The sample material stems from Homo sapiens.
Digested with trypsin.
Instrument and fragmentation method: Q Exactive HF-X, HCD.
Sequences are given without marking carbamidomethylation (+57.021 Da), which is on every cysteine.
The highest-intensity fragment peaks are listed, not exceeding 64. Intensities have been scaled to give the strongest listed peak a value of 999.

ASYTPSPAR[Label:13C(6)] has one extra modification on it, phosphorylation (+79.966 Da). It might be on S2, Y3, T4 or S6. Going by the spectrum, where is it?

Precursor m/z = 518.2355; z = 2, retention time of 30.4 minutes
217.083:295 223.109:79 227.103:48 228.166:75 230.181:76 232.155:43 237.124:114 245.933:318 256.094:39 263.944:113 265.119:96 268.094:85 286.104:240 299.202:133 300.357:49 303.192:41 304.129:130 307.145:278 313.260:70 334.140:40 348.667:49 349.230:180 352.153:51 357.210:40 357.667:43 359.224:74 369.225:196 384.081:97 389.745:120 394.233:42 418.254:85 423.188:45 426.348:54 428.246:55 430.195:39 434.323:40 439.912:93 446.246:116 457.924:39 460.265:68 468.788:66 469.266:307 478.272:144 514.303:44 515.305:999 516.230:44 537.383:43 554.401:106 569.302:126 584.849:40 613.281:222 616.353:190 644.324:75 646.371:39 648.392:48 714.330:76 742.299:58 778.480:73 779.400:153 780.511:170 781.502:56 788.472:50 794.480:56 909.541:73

Compatible with y5^2 at 307.145, b4 at 423.188 and y5 at 613.281: S6. Not compatible: T4. The assignment to S6 agrees with y5^2 at 307.145, y5 at 613.281 and y6 at 714.330, while the assignment to Y3 does not. Modification at S6 explains y5^2 at 307.145, y5 at 613.281 and y6 at 714.330; modification at S2 does not. The modification is located at S6, i.e. ASYTPS[Phospho]PAR[Label:13C(6)].

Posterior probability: 99%
What each peak is:
ion	m/z
b3-18	304.129
y5^2	307.145
internal SYT-18	334.140
y6-18^2	348.667
y3	349.230
internal SYT	352.153
y6^2	357.667
y4-98	418.254
b4	423.188
y7-18^2	430.195
y5-98	515.305
y4	516.230
y5	613.281
y6-98	616.353
y6	714.330